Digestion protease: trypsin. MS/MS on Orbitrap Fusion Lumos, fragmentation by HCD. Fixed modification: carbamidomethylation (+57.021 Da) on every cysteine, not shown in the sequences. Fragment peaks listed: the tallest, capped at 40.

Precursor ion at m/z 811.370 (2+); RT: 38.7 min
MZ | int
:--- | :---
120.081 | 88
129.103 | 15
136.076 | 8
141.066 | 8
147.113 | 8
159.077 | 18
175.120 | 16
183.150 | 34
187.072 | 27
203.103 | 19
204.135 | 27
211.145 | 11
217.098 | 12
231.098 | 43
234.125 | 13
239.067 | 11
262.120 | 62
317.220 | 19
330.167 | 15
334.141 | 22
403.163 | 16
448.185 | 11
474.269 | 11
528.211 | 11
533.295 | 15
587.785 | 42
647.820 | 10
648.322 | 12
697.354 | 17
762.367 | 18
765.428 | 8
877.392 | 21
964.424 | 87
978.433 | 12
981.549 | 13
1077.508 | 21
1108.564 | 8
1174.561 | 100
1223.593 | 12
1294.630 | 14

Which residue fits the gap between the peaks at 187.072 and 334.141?
Difference 147.069, in line with phenylalanine (F) (residue mass 147.068).

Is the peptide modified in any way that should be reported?
No reportable modification.

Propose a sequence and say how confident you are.
* GEFNPISDNDSELGK (confidence 99%)

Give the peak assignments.
1174.56 y11 | 120.08 immonium F | 964.42 y9 | 262.12 int. FN | 587.79 y11^2 | 183.15 int. PI-CO | 204.14 y2 | 187.07 b2 | 334.14 b3 | 877.39 y8 | 1077.51 y10 | 317.22 y3 | 762.37 y7 | 159.08 a2 | 533.30 y5 | 129.10 y1-H2O | 330.17 int. SEL | 234.13 int. FN-CO | 648.32 y6 | 528.21 b5-NH3 | 448.19 b4 | 211.15 int. PI | 147.11 y1